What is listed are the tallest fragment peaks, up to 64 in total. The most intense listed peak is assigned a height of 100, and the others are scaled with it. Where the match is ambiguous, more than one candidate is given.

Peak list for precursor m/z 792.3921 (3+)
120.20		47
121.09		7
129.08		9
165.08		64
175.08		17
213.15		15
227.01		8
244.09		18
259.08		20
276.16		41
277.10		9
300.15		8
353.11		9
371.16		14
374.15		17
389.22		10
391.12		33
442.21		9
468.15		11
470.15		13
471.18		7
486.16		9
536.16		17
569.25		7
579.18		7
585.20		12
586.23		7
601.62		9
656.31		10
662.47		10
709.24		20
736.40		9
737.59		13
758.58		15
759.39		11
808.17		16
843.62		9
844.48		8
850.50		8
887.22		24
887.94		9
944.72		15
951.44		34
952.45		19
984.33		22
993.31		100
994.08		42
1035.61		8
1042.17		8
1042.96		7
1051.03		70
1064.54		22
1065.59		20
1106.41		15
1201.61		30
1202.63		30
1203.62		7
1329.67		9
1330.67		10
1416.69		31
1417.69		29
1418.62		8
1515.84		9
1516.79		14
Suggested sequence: FQDPDSAVVSQHLTNTVFVDR
Estimated probability: 99%
Modified residues: none
Cleavages seen: 17 of 20
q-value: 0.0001
Protein: MGC132092 protein (srsf11.S, Q2TAG9)
Position in protein: 56-76
Protein's organism: Xenopus laevis
Observed mass: 2374.154 Da
Residues the ladder does not order: F1-Q2, T16-V17, V19-D20
Assignments: {"120.20": "immonium F", "175.08": "y1+", "259.08": "b2-NH3+", "276.16": "b2+", "371.16": "y3-H2O+", "374.15": "b3-NH3+", "389.22": "y3+", "391.12": "b3+", "470.15": "b4-H2O+", "536.16": "y4+", "585.20": "b5-H2O+", "601.62": "y10++", "656.31": "b12++ or y11-H2O++", "662.47": "y18+++", "709.24": "y12++", "736.40": "y6+", "758.58": "y13++", "808.17": "y14++", "843.62": "y15++", "850.50": "y7+", "887.22": "y16++", "944.72": "y17++", "951.44": "y8+", "952.45": "y8+ isotope", "993.31": "y18++", "1064.54": "y9+", "1201.61": "y10+", "1329.67": "y11+", "1416.69": "y12+", "1417.69": "y12+ isotope", "1515.84": "y13+"}

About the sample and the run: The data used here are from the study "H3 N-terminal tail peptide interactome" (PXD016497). The biological material was derived from Xenopus laevis. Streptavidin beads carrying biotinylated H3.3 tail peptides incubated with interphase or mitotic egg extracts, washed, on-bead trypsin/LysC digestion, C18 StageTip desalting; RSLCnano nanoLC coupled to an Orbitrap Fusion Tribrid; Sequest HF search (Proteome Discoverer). Sample conditions: material: egg extract; extract: biotinylated H3.3 N-terminal tail peptide pull-down, streptavidin beads. Cleavage enzyme: trypsin. For these spectra the fragmentation method was HCD. MS2 resolution: low (0.5 m/z tolerance).